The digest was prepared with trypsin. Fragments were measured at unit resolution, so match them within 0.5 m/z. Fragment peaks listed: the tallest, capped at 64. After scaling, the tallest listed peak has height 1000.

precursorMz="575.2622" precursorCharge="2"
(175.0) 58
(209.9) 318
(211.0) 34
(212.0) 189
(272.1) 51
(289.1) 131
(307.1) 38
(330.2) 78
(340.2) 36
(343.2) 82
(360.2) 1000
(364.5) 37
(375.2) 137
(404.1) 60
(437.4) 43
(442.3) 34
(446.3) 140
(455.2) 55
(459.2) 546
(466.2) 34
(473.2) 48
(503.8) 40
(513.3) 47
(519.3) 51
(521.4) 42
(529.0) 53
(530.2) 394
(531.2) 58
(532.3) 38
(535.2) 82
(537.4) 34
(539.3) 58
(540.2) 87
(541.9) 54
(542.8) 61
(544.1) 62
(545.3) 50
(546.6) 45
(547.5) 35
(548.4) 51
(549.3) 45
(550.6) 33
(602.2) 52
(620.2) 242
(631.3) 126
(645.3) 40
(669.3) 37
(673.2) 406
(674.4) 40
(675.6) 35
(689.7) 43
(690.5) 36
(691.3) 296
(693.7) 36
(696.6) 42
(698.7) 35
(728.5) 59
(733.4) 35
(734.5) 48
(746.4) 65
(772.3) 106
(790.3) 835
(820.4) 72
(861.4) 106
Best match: (-17.03)-QEYDTAVANR - 0.99
Modifications: cyclisation to pyroglutamate on the N-terminus
Formula: C48H72N14O19
Theoretical neutral mass: 1148.5098 Da
Share of listed intensity explained: 66%
Backbone bonds with an ion: 7 of 9
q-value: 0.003
Precursor neutral mass: 1148.510 Da
Matched peaks: {"360.2": "y3", "790.3": "b7", "459.2": "y4", "673.2": "b6-H2O", "530.2": "y5", "691.3": "b6", "620.2": "b5", "446.3": "y8-H2O^2", "289.1": "y2", "631.3": "y6", "772.3": "b7-H2O", "861.4": "b8", "343.2": "y3-NH3", "746.4": "y7", "404.1": "b3", "531.2": "y5 isotope", "175.0": "y1", "602.2": "b5-H2O", "272.1": "y2-NH3", "519.3": "b4", "513.3": "y5-NH3", "442.3": "y4-NH3"}